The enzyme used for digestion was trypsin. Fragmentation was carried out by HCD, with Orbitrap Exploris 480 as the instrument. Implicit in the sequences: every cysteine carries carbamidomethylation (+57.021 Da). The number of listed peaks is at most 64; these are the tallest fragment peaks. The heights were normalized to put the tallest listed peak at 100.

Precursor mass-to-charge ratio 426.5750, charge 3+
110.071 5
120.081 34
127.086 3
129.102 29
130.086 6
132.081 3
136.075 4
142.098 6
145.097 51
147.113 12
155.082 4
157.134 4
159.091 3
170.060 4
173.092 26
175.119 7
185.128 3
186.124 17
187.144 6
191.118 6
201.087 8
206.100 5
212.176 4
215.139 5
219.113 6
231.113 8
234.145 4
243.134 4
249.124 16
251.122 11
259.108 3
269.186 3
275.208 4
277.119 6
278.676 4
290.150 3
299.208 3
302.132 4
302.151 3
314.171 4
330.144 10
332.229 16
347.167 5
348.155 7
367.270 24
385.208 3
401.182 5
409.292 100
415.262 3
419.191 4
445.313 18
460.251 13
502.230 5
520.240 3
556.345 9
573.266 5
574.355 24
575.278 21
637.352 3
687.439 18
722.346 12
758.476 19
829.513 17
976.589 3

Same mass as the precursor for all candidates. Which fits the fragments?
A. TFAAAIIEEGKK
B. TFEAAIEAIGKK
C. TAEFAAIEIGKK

C
Ion matches (b and y): 4 for A, 9 for B and 13 for C.

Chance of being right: 0.99
Explained peaks: a2 = 145.097 | immonium F = 120.081 | y1-H2O = 129.102 | b2 = 173.092 | y5 = 574.355 | y7 = 758.476 | y4 = 445.313 | y6 = 687.439 | internal GK = 186.124 | y8 = 829.513 | y3 = 332.229 | internal EF-CO = 249.124 | y1 = 147.113 | internal AEF-H2O = 330.144 | y5-H2O = 556.345 | internal AE = 201.087 | internal AEF = 348.155 | y1-NH3 = 130.086 | internal EF = 277.119 | internal FA-CO = 191.118 | internal FA = 219.113 | b5-H2O = 502.230 | b6-H2O = 573.266 | internal IE-CO = 215.139 | y2 = 275.208 | internal AI-CO = 157.134 | internal IE = 243.134 | b3 = 302.132 | internal AEFA = 419.191 | y5-H2O++ = 278.676 | internal AIE = 314.171 | b2-H2O = 155.082 | y9 = 976.589 | internal AI = 185.128 | internal EF-H2O = 259.108 | y8++ = 415.262 | internal FAA = 290.150 | internal IGK = 299.208 | internal AAIE = 385.208 | b5 = 520.240